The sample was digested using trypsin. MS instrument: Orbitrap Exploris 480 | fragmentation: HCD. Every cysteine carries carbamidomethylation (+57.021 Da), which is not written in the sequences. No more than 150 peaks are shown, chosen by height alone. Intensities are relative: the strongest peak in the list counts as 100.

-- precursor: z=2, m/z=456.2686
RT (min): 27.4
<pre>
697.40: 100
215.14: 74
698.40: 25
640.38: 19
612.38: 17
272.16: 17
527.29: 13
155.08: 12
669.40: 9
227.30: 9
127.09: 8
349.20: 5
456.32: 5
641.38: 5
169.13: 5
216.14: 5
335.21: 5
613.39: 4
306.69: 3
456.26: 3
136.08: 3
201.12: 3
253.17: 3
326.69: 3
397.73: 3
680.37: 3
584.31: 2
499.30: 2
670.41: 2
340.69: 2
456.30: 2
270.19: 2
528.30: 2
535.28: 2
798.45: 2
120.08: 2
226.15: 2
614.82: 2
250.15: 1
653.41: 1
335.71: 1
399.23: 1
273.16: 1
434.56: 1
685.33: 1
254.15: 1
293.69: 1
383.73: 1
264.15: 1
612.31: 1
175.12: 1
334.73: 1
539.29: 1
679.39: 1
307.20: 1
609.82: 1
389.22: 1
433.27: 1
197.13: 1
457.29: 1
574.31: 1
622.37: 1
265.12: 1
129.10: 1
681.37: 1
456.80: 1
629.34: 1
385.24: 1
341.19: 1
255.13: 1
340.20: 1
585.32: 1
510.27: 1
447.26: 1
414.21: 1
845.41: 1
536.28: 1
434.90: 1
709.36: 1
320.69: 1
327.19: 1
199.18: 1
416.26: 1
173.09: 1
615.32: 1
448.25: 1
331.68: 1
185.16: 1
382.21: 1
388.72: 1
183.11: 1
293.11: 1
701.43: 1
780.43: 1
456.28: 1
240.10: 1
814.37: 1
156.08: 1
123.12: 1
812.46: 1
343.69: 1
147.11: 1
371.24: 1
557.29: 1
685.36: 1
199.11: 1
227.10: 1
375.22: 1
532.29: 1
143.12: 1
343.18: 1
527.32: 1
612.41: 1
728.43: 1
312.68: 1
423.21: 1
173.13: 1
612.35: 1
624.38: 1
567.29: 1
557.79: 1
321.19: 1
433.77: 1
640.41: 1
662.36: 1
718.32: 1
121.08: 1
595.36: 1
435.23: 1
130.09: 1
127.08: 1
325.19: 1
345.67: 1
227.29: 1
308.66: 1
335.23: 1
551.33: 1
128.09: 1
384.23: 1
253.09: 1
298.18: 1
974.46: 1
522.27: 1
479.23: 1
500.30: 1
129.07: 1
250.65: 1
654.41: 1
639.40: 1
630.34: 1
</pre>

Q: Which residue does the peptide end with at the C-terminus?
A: V (valine).

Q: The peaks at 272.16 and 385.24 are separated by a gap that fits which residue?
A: The residue matching the gap of 113.08 is leucine or isoleucine (L/I), residue mass 113.08.

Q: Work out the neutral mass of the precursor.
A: Neutral mass = 2 × (m/z − 1.00728) = 910.523 Da.

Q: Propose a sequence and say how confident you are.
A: LREQLGPV (confidence 99%)

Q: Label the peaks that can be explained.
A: 127.09 is int GP-CO | 128.09 is int GP-CO isotope | 155.08 is int GP | 156.08 is int GP isotope | 197.13 is y2-H2O | 215.14 is y2 | 216.14 is y2 isotope | 253.17 is b2-NH3 | 254.15 is y3-H2O | 264.15 is b4++ | 270.19 is b2 | 272.16 is y3 | 273.16 is y3 isotope | 320.69 is b5++ | 321.19 is b5++ isotope | 340.20 is b6-H2O++ | 340.69 is b6-NH3++ | 341.19 is b6-NH3++ isotope | 349.20 is b6++ | 371.24 is a3 | 382.21 is b3-NH3 | 385.24 is y4 | 388.72 is b7-H2O++ | 389.22 is b7-NH3++ | 397.73 is b7++ | 399.23 is b3 | 414.21 is int REQ | 447.26 is prec-H2O++ | 499.30 is a4 | 500.30 is a4 isotope | 510.27 is b4-NH3 | 527.29 is b4 | 528.30 is b4 isotope | 612.38 is a5 | 613.39 is a5 isotope | 622.37 is b5-H2O | 640.38 is b5 | 641.38 is b5 isotope | 669.40 is a6 | 670.41 is a6 isotope | 679.39 is b6-H2O | 680.37 is b6-NH3 | 681.37 is b6-NH3 isotope | 697.40 is b6 | 698.40 is b6 isotope | 780.43 is y7-H2O | 798.45 is y7

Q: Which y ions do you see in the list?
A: y2, y3, y4 and y7.

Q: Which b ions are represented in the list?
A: b2, b3, b4, b5, b6 and b7.

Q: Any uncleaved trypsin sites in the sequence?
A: 1, located after R2.

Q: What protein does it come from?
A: Apolipoprotein A-I (APOA1, P02647), residues 84 to 91.